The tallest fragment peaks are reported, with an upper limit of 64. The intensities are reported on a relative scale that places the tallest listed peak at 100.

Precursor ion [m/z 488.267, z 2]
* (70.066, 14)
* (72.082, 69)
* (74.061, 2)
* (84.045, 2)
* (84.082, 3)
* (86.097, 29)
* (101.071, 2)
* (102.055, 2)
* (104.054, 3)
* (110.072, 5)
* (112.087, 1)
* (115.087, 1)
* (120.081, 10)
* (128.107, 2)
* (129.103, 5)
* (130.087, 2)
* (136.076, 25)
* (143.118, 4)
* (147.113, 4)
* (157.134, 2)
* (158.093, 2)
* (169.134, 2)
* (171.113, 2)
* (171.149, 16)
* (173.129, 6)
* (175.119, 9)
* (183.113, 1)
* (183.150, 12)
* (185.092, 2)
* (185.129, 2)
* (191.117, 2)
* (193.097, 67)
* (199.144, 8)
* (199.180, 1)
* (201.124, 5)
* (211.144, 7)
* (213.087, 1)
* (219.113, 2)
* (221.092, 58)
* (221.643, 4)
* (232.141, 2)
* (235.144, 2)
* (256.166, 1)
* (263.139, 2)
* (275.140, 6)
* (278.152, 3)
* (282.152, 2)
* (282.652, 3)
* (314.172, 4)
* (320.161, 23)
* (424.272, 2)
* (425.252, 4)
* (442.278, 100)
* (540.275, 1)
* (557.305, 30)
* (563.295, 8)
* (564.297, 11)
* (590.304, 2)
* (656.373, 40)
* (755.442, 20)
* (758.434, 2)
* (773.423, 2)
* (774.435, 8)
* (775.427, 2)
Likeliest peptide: GYVVDPLGR
Est. probability: 99%
Modified residues: none
Monoisotopic mass: 974.5185 Da
Cleavages seen: 6 of 8
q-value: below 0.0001
Taxon: Photorhabdus laumondii
Observed mass: 974.519 Da
Order not shown by the fragments: G1-Y2, P6-L7
Peak annotations: 442.278 [y4], 72.082 [imm V], 193.097 [a2], 221.092 [b2], 656.373 [y6], 557.305 [y5], 86.097 [imm L/I], 136.076 [imm Y], 320.161 [b3], 755.442 [y7], 171.149 [internal VV-CO], 70.066 [imm P], 183.150 [internal PL-CO], 175.119 [y1], 199.144 [internal VV], 211.144 [internal PL], 143.118 [internal LG-CO], 425.252 [y4-NH3], 314.172 [internal VVD], 221.643 [y4 2+], 232.141 [y2], 171.113 [internal LG], 235.144 [internal YV-CO], 424.272 [y4-H2O], 263.139 [internal YV], 158.093 [y1-NH3], 185.092 [internal DP-CO], 213.087 [internal DP], 540.275 [y5-NH3], 112.087 [imm R-NH3]

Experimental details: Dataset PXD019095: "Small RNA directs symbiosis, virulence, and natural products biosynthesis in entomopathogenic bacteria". This sample is of Photorhabdus laumondii origin. The digestion used trypsin. The mass spectrometer used for acquisition was Q Exactive.